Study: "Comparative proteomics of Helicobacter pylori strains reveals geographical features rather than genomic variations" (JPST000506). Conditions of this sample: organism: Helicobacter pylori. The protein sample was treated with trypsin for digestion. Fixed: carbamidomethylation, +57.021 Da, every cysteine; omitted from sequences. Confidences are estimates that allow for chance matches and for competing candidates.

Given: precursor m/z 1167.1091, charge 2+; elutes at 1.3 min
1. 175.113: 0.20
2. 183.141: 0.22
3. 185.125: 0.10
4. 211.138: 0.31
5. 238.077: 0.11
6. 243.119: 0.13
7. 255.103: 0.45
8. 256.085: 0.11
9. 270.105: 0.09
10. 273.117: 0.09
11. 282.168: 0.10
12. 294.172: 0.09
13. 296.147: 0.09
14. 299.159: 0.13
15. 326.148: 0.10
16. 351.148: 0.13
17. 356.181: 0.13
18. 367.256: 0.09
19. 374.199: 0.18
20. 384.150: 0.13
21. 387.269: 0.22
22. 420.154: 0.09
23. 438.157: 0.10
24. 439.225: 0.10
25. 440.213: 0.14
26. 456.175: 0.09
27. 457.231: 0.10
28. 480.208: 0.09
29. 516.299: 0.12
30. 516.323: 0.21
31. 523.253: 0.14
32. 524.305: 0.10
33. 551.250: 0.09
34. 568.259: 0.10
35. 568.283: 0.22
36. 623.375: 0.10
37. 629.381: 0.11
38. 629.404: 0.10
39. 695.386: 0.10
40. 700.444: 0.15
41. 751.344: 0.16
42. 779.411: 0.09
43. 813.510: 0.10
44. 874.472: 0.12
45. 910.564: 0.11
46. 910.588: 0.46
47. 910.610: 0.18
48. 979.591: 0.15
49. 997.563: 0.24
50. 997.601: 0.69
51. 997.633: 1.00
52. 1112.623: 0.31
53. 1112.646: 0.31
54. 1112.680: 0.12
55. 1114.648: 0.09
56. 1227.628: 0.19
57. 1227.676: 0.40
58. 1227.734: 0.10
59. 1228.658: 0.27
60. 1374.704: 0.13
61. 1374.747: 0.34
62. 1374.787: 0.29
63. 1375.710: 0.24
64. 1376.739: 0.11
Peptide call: ALNGTEPIYFDDSPLALEVIR, probability 0.99
Mods: none; Calculated monoisotopic mass: 2332.1951 Da; Matched intensity: 33%; Backbone bonds with an ion: 13 of 20; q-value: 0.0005; Organism: Helicobacter pylori; Observed mass: 2332.204 Da
Ions assigned:
1. 175.113: 0.20 n/a
2. 183.141: 0.22 n/a
3. 185.125: 0.10 b2
4. 211.138: 0.31 n/a
5. 238.077: 0.11 n/a
6. 243.119: 0.13 n/a
7. 255.103: 0.45 n/a
8. 256.085: 0.11 n/a
9. 270.105: 0.09 n/a
10. 273.117: 0.09 NGT internal
11. 282.168: 0.10 n/a
12. 294.172: 0.09 n/a
13. 296.147: 0.09 n/a
14. 299.159: 0.13 n/a
15. 326.148: 0.10 n/a
16. 351.148: 0.13 n/a
17. 356.181: 0.13 n/a
18. 367.256: 0.09 n/a
19. 374.199: 0.18 n/a
20. 384.150: 0.13 n/a
21. 387.269: 0.22 y3
22. 420.154: 0.09 n/a
23. 438.157: 0.10 n/a
24. 439.225: 0.10 b5-18
25. 440.213: 0.14 b5-17
26. 456.175: 0.09 n/a
27. 457.231: 0.10 b5
28. 480.208: 0.09 n/a
29. 516.299: 0.12 n/a
30. 516.323: 0.21 y4
31. 523.253: 0.14 n/a
32. 524.305: 0.10 PLALE internal
33. 551.250: 0.09 n/a
34. 568.259: 0.10 n/a
35. 568.283: 0.22 b6-18
36. 623.375: 0.10 PLALEV internal
37. 629.381: 0.11 n/a
38. 629.404: 0.10 y5
39. 695.386: 0.10 n/a
40. 700.444: 0.15 y6
41. 751.344: 0.16 n/a
42. 779.411: 0.09 n/a
43. 813.510: 0.10 y7
44. 874.472: 0.12 y15^2
45. 910.564: 0.11 y8
46. 910.588: 0.46 n/a
47. 910.610: 0.18 n/a
48. 979.591: 0.15 y9-18
49. 997.563: 0.24 n/a
50. 997.601: 0.69 y9
51. 997.633: 1.00 n/a
52. 1112.623: 0.31 y10
53. 1112.646: 0.31 n/a
54. 1112.680: 0.12 n/a
55. 1114.648: 0.09 n/a
56. 1227.628: 0.19 n/a
57. 1227.676: 0.40 y11
58. 1227.734: 0.10 n/a
59. 1228.658: 0.27 n/a
60. 1374.704: 0.13 n/a
61. 1374.747: 0.34 y12
62. 1374.787: 0.29 n/a
63. 1375.710: 0.24 n/a
64. 1376.739: 0.11 n/a